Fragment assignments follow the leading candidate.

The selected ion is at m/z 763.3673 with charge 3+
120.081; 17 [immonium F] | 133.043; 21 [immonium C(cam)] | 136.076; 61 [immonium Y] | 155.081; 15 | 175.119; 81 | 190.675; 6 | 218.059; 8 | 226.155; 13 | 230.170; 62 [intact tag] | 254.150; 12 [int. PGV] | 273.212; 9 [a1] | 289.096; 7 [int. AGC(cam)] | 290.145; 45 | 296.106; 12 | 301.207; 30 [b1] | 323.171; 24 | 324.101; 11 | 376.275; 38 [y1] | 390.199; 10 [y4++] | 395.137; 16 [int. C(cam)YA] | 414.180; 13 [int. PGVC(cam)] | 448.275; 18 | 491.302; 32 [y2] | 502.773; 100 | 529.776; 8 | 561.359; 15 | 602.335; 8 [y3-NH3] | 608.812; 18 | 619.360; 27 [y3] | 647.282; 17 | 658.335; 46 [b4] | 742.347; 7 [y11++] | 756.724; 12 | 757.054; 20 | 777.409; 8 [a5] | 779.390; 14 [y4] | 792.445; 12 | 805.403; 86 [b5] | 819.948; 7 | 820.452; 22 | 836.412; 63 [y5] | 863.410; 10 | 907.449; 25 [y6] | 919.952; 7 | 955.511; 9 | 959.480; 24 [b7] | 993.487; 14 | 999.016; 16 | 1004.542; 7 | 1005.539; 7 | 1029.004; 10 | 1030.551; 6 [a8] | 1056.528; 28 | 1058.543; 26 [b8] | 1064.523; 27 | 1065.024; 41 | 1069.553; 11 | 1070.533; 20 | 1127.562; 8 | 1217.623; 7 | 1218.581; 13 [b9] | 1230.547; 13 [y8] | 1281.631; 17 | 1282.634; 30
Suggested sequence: (tmt)-ANQDFPGVC(cam)YAGC(cam)QDK(tmt)
Reliability: near certain, 99%
Formula: C92[13C]8H152N24[15N]2O31S2; Precursor mass error: +1.5 ppm; Matched intensity: 49%; Cleavages seen: 12 of 15; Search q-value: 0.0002; Protein's organism: Oceanidesulfovibrio marinus; Neutral mass: 2287.080 Da
Another precursor seems to contribute: (tmt)-AFISSGYNPDK(tmt)PMEDR, 3+, precursor 762.39. Ions: y1 175.119, y2 290.145, b2 448.275, b3 561.359, y5 647.282, b6 792.445, b7 955.511, y6 1004.542, b8 1069.553, b10 1281.631

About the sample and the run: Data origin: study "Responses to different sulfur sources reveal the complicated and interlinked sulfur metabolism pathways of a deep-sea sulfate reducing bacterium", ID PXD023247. This one is from Oceanidesulfovibrio marinus. Recorded for this sample: run type: fraction series; strain: CS1; material: cells. Enzymatic digestion was performed using trypsin. Spectra were acquired by HCD fragmentation; the instrument was Q Exactive Plus.